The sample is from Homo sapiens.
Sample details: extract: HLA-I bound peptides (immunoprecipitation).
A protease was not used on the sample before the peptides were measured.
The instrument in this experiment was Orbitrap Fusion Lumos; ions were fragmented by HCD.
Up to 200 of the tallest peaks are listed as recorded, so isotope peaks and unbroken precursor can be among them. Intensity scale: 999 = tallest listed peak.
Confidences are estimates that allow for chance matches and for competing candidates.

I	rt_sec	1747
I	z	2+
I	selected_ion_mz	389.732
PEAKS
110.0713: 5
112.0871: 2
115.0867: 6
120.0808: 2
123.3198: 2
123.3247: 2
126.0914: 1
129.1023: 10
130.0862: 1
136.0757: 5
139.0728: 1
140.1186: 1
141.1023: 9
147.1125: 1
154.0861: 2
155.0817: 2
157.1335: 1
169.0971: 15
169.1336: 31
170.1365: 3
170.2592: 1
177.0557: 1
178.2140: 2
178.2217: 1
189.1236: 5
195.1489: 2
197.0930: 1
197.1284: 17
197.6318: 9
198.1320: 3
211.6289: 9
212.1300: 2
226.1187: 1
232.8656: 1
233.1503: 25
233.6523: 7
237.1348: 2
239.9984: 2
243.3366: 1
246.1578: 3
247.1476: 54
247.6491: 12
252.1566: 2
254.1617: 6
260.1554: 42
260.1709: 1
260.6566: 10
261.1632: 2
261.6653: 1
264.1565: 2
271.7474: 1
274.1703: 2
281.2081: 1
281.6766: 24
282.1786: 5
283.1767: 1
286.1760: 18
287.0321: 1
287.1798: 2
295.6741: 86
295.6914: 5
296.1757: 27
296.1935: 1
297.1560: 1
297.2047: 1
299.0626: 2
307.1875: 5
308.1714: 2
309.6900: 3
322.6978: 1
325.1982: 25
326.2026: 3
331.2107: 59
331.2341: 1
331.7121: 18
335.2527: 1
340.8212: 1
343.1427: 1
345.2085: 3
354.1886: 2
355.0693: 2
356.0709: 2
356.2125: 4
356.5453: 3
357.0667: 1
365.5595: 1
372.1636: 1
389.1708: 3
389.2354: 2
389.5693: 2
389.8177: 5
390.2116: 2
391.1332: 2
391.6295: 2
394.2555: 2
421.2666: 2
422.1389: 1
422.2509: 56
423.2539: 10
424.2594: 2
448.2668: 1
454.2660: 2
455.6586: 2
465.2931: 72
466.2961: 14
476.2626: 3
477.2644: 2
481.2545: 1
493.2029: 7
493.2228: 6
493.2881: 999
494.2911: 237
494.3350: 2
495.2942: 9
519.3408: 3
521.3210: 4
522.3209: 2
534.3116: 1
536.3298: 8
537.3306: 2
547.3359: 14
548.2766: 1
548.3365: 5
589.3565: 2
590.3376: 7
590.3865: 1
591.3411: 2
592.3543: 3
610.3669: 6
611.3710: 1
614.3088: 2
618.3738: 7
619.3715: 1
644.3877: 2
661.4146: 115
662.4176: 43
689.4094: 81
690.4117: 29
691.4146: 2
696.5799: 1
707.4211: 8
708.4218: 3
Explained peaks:
189.12: y2 +VA
286.18: y3 +P
454.27: y5 +PA
610.37: y6 +R
707.42: y7 +P
169.10: b2 +AP
325.20: b3 +R
422.25: b4 +P
211.63: b4 2+
493.29: b5 +A
247.15: b5 2+
590.34: b6 +P
295.67: b6 2+
689.41: b7 +V
345.21: b7 2+
307.19: b3-H2O
308.17: b3-NH3
476.26: b5-NH3
141.10: a2
297.20: a3
394.26: a4
465.29: a5
661.41: a7
169.13: int PV-CO
197.13: int PV
254.16: int PR
618.37: int PRPAPV
112.09: R-NH3 immonium
170.14: int PV-CO 13C
198.13: int PV 13C
212.13: b4 2+ 13C
247.65: b5 2+ 13C
287.18: y3 13C
296.18: b6 2+ 13C
326.20: b3 13C
423.25: b4 13C
424.26: b4 13C2
466.30: a5 13C
477.26: b5-NH3 13C
494.29: b5 13C
495.29: b5 13C2
591.34: b6 13C
611.37: y6 13C
619.37: int PRPAPV 13C
662.42: a7 13C
690.41: b7 13C
691.41: b7 13C2
708.42: y7 13C
Proposed sequence: APRPAPVA [99%]
Modifications: none | Intensity explained: 84% | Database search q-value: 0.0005 | Order taken from the database: none